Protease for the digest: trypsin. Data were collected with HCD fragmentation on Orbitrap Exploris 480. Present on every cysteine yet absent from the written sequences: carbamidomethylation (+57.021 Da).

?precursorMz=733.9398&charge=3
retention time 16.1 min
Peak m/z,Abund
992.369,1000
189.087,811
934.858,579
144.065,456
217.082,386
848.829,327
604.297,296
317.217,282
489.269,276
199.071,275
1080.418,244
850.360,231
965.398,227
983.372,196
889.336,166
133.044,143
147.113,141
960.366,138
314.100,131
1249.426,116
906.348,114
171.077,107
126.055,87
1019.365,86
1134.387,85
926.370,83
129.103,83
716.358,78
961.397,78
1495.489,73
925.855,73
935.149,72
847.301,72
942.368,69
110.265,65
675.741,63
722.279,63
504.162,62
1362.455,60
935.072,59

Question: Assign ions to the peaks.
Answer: 992.369 y19++ | 189.087 a2+ | 934.858 y18++ | 217.082 b2+ | 848.829 y16++ | 604.297 y6+ | 317.217 y3+ | 489.269 y5+ | 199.071 b2-H2O+ | 1080.418 y10+ | 850.360 y8+ | 965.398 y9+ | 983.372 y19-H2O++ | 889.336 b9+ | 133.044 C(cam) immonium | 147.113 y1+ | 960.366 b10+ | 314.100 b3-H2O+ | 906.348 y17++ | 129.103 y1-H2O+ | 925.855 y18-H2O++ | 942.368 b10-H2O+ | 675.741 b13++ | 504.162 b5+

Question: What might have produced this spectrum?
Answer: DTDGDGRGDACDDDMDGDGIK
How sure: 99%
Lower-ranked matches: none

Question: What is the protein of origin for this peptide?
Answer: Thrombospondin-4 (Thbs4, Q9Z1T2), residues 558 to 578.

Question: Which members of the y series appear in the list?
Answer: y1, y3, y5, y6, y8, y9, y10, y16, y17, y18 and y19.

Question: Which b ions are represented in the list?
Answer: b2, b5, b9, b10 and b13.

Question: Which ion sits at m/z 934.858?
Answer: m/z 934.858: y18++, the last 18 residues (GDGRGDACDDDMDGDGIK), charge 2+.